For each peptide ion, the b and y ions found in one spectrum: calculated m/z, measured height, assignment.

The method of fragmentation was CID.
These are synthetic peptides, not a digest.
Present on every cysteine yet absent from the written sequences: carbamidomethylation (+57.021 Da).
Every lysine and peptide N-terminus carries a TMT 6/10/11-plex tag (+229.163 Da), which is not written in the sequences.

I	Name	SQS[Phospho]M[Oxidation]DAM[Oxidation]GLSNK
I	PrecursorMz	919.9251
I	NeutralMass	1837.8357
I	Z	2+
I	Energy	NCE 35
MZ | intensity | assignment
--- | --- | ---
317.20 | 6 | b1+
376.28 | 15 | y1+
445.26 | 11 | b2+
490.32 | 12 | y2+
577.35 | 29 | y3+
612.26 | 1 | b3+
690.43 | 9 | y4+
747.46 | 35 | y5+
759.29 | 1 | b4+
761.83 | 2 | y11++
874.32 | 80 | b5+
894.49 | 16 | y6+
945.36 | 9 | b6+
965.53 | 100 | y7+
1080.56 | 10 | y8+
1092.39 | 12 | b7+
1227.59 | 23 | y9+
1262.50 | 13 | b9+
1349.53 | 1 | b10+
1394.59 | 6 | y10+
1463.57 | 6 | b11+

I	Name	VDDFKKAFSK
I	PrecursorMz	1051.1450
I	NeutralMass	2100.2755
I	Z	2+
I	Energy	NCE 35
MZ | intensity | assignment
--- | --- | ---
329.24 | 2 | b1+
376.28 | 3 | y1+
444.27 | 10 | b2+
463.31 | 6 | y2+
559.29 | 22 | b3+
610.38 | 5 | y3+
681.41 | 7 | y4+
698.47 | 2 | y6++
706.36 | 2 | b4+
710.94 | 4 | b6++
746.46 | 5 | b7++
772.00 | 100 | y7++
819.99 | 8 | b8++
829.52 | 55 | y8++
863.51 | 8 | b9++
887.03 | 19 | y9++
1038.67 | 8 | y5+
1063.62 | 5 | b5+
1395.93 | 3 | y6+
1420.88 | 8 | b6+
1491.91 | 4 | b7+
1543.00 | 23 | y7+
1638.98 | 5 | b8+
1658.02 | 13 | y8+
1726.01 | 3 | b9+
1773.05 | 4 | y9+

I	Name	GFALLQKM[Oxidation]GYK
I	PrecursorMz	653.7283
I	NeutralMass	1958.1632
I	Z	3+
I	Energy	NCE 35
MZ | intensity | assignment
--- | --- | ---
188.64 | 4 | y1++
287.19 | 16 | b1+
372.20 | 4 | y4++
376.28 | 83 | y1+
434.26 | 25 | b2+
505.30 | 38 | b3+
539.34 | 28 | y2+
550.83 | 19 | y5++
596.36 | 75 | y3+
608.89 | 100 | b7++
614.86 | 44 | y6++
618.38 | 93 | b4+
671.40 | 48 | y7++
682.41 | 29 | b8++
710.92 | 16 | b9++
727.94 | 33 | y8++
731.47 | 45 | b5+
743.40 | 32 | y4+
763.46 | 15 | y9++
792.45 | 39 | b10++
837.00 | 21 | y10++
859.52 | 30 | b6+
1100.65 | 6 | y5+
1228.71 | 2 | y6+
1583.90 | 2 | b10+

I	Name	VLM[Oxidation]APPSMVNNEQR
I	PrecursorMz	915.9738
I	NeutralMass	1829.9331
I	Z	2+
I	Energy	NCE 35
MZ | intensity | assignment
--- | --- | ---
303.18 | 5 | y2+
329.24 | 17 | b1+
432.22 | 1 | y3+
442.32 | 20 | b2+
546.26 | 2 | y4+
586.28 | 5 | y10++
589.36 | 27 | b3+
621.80 | 1 | y11++
660.40 | 40 | b4+
751.86 | 1 | y13++
757.45 | 3 | b5+
759.37 | 4 | y6+
854.50 | 1 | b6+
890.41 | 4 | y7+
941.53 | 2 | b7+
977.45 | 2 | y8+
1072.57 | 5 | b8+
1074.50 | 8 | y9+
1171.64 | 100 | b9+
1242.59 | 26 | y11+
1285.68 | 2 | b10+
1389.62 | 10 | y12+
1399.73 | 2 | b11+
1502.71 | 16 | y13+
1528.77 | 10 | b12+
1656.83 | 5 | b13+

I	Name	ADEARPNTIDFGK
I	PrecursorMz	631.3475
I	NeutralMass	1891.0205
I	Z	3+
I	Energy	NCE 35
MZ | intensity | assignment
--- | --- | ---
301.21 | 3 | b1+
376.28 | 10 | y1+
386.71 | 9 | b5++
416.23 | 26 | b2+
433.30 | 9 | y2+
492.26 | 2 | b7++
512.29 | 1 | y7++
542.78 | 2 | b8++
545.28 | 28 | b3+
560.81 | 4 | y8++
580.37 | 59 | y3+
599.32 | 20 | b9++
616.31 | 8 | b4+
656.84 | 100 | b10++
674.38 | 67 | y10++
695.39 | 17 | y4+
730.37 | 11 | b11++
738.90 | 32 | y11++
758.88 | 1 | b12++
772.42 | 2 | b5+
796.42 | 6 | y12++
808.48 | 4 | y5+
869.47 | 54 | b6+
909.52 | 2 | y6+
1120.62 | 5 | y8+
1312.67 | 1 | b10+

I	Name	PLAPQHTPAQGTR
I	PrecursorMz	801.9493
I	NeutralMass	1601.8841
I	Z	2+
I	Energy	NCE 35
MZ | intensity | assignment
--- | --- | ---
327.22 | 1 | b1+
333.19 | 1 | y3+
437.26 | 1 | b6++
440.31 | 49 | b2+
461.25 | 1 | y4+
487.78 | 1 | b7++
511.34 | 69 | b3+
532.28 | 1 | y5+
546.78 | 1 | y10++
571.83 | 1 | b9++
582.30 | 2 | y11++
629.34 | 26 | y6+
635.86 | 2 | b10++
664.37 | 1 | b11++
714.89 | 5 | b12++
730.38 | 12 | y7+
736.46 | 11 | b5+
867.44 | 10 | y8+
873.51 | 11 | b6+
974.56 | 16 | b7+
995.50 | 2 | y9+
1092.55 | 100 | y10+
1142.65 | 2 | b9+
1163.59 | 18 | y11+
1270.71 | 2 | b10+
1276.68 | 3 | y12+
1428.78 | 3 | b12+

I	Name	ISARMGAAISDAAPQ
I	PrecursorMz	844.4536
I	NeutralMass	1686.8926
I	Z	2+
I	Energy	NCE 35
MZ | intensity | assignment
--- | --- | ---
244.13 | 7 | y2+
315.17 | 2 | y3+
343.25 | 2 | b1+
386.20 | 1 | y4+
430.29 | 1 | b2+
494.28 | 2 | b8++
550.83 | 3 | b9++
588.26 | 2 | y6+
594.34 | 2 | b10++
629.81 | 2 | y13++
651.86 | 100 | b11++
657.42 | 6 | b4+
673.33 | 2 | y14++
687.37 | 39 | b12++
701.35 | 3 | y7+
722.89 | 94 | b13++
771.42 | 24 | b14++
772.38 | 13 | y8+
788.47 | 4 | b5+
900.44 | 1 | y10+
916.52 | 4 | b7+
987.56 | 4 | b8+
1100.64 | 8 | b9+
1187.58 | 6 | y12+
1258.62 | 1 | y13+
1302.70 | 7 | b11+
1345.65 | 5 | y14+
1373.74 | 6 | b12+
1444.78 | 46 | b13+
1541.83 | 1 | b14+

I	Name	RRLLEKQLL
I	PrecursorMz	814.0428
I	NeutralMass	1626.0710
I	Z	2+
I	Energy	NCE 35
MZ | intensity | assignment
--- | --- | ---
386.27 | 10 | b1+
449.30 | 2 | b5++
486.82 | 4 | y6++
542.37 | 8 | b2+
543.36 | 2 | y7++
621.41 | 12 | y8++
627.92 | 14 | b6++
655.46 | 6 | b3+
691.95 | 66 | b7++
730.50 | 100 | y4+
748.50 | 38 | b8++
768.54 | 22 | b4+
859.55 | 10 | y5+
897.58 | 52 | b5+
972.63 | 12 | y6+
1085.71 | 24 | y7+
1241.81 | 20 | y8+

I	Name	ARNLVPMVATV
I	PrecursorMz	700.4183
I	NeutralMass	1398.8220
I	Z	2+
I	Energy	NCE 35
MZ | intensity | assignment
--- | --- | ---
219.13 | 2 | y2+
392.26 | 5 | b5++
440.78 | 10 | b6++
457.31 | 1 | b2+
506.30 | 35 | b7++
550.32 | 6 | y10++
555.84 | 48 | b8++
571.35 | 2 | b3+
591.35 | 100 | b9++
617.33 | 24 | y6+
641.88 | 100 | b10++
684.44 | 4 | b4+
783.50 | 62 | b5+
1011.60 | 11 | b7+
1110.67 | 12 | b8+
1181.70 | 11 | b9+

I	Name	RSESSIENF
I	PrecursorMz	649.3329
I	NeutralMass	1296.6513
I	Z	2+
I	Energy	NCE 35
MZ | intensity | assignment
--- | --- | ---
280.13 | 2 | y2+
345.19 | 13 | b4++
388.71 | 2 | b5++
409.17 | 7 | y3+
445.25 | 5 | b6++
473.30 | 2 | b2+
509.77 | 30 | b7++
522.26 | 1 | y4+
566.79 | 100 | b8++
602.35 | 2 | b3+
609.29 | 3 | y5+
689.38 | 3 | b4+
776.41 | 2 | b5+
889.49 | 10 | b6+
1018.54 | 6 | b7+
1132.58 | 1 | b8+